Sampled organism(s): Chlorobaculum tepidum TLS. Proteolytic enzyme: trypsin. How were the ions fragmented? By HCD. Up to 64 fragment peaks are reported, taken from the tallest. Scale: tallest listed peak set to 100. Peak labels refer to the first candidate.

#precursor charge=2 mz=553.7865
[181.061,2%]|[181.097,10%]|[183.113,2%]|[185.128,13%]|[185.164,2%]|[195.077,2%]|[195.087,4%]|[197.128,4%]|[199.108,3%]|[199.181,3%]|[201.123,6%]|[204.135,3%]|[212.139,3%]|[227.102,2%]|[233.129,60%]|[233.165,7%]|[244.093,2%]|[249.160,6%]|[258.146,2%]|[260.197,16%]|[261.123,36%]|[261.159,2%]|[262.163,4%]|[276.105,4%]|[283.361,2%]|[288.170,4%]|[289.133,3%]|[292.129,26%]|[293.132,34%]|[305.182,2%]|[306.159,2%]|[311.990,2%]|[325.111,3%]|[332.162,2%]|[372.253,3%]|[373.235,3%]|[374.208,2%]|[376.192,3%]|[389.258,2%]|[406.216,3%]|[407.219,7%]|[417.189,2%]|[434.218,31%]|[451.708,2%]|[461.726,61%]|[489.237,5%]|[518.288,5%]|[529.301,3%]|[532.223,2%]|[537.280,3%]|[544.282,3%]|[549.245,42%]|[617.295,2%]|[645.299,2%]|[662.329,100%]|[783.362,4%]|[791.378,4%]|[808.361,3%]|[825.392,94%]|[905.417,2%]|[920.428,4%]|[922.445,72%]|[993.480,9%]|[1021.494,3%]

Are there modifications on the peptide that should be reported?
No, there is none to report.

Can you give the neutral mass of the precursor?
1105.558 Da, calculated as (m/z − 1.00728) × 2.

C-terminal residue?
Arginine [R].

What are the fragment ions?
  306.16 y_2+
  434.22 y_3+
  549.25 y_4+
  662.33 y_5+
  825.39 y_6+
  922.45 y_7+
  461.73 y_7++
  993.48 y_8+
  185.13 b_2+
  289.13 y_2-NH3+
  417.19 y_3-NH3+
  532.22 y_4-NH3+
  645.30 y_5-NH3+
  808.36 y_6-NH3+
  905.42 y_7-NH3+
  233.13 PY-CO internal
  244.09 DQ internal
  261.12 PY internal
  332.16 APY internal
  374.21 PYI internal
  489.24 PYID internal
  617.30 PYIDQ internal

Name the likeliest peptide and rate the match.
* IAPYIDQMR, 0.99

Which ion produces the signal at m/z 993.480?
The m/z 993.480 peak is y_8+, meaning the last 8 residues (APYIDQMR), charge 1+.

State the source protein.
2-C-methyl-D-erythritol 2,4-cyclodiphosphate synthase (ispF, Q8KC25), residues 105 to 113.

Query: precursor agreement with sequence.
Expected m/z 553.7868; deviation -0.5 ppm.

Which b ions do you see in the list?
b2.